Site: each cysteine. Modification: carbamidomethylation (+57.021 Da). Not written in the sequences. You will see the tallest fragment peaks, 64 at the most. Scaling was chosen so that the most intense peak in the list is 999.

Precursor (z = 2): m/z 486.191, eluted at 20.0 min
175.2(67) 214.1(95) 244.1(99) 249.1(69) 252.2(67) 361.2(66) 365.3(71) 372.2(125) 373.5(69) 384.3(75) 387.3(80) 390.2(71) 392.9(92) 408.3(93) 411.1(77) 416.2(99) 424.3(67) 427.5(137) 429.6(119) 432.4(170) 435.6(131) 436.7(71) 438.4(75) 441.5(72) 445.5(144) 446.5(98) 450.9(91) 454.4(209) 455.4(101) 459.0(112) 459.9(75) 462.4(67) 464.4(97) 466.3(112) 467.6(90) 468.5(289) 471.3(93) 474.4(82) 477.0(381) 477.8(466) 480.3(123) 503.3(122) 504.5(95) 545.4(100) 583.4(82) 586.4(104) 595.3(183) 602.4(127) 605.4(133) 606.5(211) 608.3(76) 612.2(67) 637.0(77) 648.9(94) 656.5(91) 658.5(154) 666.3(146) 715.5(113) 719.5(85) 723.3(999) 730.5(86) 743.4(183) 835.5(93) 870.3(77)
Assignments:
175.2 → y1 +R
466.3 → y3 +MC
595.3 → y4 +E
666.3 → y5 +A
723.3 → y6 +G
870.3 → y7 +M[Oxidation]
249.1 → b2 +TM[Oxidation]
477.0 → parent-18^2
Peptide: TM[Oxidation]GAEMCR
Reliability: confident
Modified residues: oxidation on M2
Formula: C35H62N12O14S3
Calculated monoisotopic mass: 970.3671 Da
Residues the ladder does not order: M6-C7

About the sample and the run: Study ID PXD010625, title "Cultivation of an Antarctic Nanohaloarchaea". Experimental condition: run type: fraction series; organism: Candidatus Nanohaloarchaeum antarcticus with Halorubrum lacusprofundi (enrichment co-culture); material: cells (whole cell protein extract); extract: SDS-PAGE gel slice, in-gel trypsin digest; fraction: gel slice 52-95 kDa. Digestion: trypsin. Recorded on Orbitrap Fusion Lumos. Fragments were measured at unit resolution, so match them within 0.5 m/z.